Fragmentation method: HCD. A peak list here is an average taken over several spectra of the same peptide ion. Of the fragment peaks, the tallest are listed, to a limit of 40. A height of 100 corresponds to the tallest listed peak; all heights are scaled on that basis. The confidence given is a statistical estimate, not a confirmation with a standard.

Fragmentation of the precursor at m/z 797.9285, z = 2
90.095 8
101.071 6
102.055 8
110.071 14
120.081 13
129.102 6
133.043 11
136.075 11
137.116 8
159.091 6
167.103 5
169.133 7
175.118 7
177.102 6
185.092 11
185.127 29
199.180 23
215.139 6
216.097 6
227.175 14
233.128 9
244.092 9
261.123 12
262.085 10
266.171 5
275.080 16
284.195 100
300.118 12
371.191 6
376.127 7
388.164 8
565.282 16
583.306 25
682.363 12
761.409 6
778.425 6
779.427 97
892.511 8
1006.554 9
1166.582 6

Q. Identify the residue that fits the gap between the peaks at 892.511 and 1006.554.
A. Observed 114.043, residue mass 114.043, matched to asparagine (N).

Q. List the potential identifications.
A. LLTTC(cam)NIPVPSDVR(+10), 99%

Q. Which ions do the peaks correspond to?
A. 185.127 = y_1; 284.195 = y_2; 583.306 = y_5; 779.427 = y_7; 892.511 = y_8; 1006.554 = y_9; 1166.582 = y_10; 227.175 = b_2; 761.409 = y_7-H2O; 199.180 = a_2; 185.092 = PS internal; 215.139 = LT internal; 262.085 = TC(cam) internal; 275.080 = C(cam)N internal; 300.118 = PSD internal; 376.127 = TC(cam)N internal; 388.164 = C(cam)NI internal; 133.043 = immonium C(cam)

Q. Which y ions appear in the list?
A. y1, y2, y5, y7, y8, y9 and y10.

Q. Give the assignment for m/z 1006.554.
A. The ion at m/z 1006.554 is y_9, corresponding to the last 9 residues (NIPVPSDVR), charge 1+.

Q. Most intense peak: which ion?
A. m/z 284.195 is labelled y_2, which refers to the last 2 residues (VR), charge 1+.

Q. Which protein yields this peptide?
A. Phosphoglycerate kinase (pgk, P0A799), residues 245 to 258.